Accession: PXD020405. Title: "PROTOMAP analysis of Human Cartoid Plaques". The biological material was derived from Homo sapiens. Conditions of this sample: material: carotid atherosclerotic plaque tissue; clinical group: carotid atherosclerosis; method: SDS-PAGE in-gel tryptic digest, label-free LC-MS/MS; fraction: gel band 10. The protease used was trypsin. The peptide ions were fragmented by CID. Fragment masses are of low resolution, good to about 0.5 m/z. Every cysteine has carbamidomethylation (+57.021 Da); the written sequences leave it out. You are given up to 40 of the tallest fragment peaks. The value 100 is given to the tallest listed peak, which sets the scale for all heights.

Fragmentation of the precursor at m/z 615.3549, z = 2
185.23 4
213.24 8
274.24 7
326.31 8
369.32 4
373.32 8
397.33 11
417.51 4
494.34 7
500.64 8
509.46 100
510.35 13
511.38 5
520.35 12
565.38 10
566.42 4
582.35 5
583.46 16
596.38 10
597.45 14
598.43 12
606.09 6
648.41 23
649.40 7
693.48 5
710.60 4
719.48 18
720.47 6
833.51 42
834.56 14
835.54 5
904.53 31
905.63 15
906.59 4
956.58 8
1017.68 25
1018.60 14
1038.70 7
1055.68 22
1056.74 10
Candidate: LVLGQM(+15.99)VQAVR (99%)
Chemical formula: C53H96N16O15S; Calculated mass: 1228.6962 Da; Mass error: -0.8 ppm; Bonds covered: 5 of 10; Source protein: Putative uncharacterized protein LOC100129027 (Q6AWC8); Precursor neutral mass: 1228.695 Da; Stretches of unproven order: L1-V2, G4-Q5, M6-A9
Annotated peaks:
509.46  y9^2
904.53  y8
1017.68  y9
1055.68  b10
719.48  y6
905.63  y8 13C
1018.60  y9 13C
1056.74  b10 13C
213.24  b2
956.58  b9
326.31  b3
494.34  b5-NH3
274.24  y2
1038.70  b10-NH3
720.47  y6 13C
511.38  b5
185.23  a2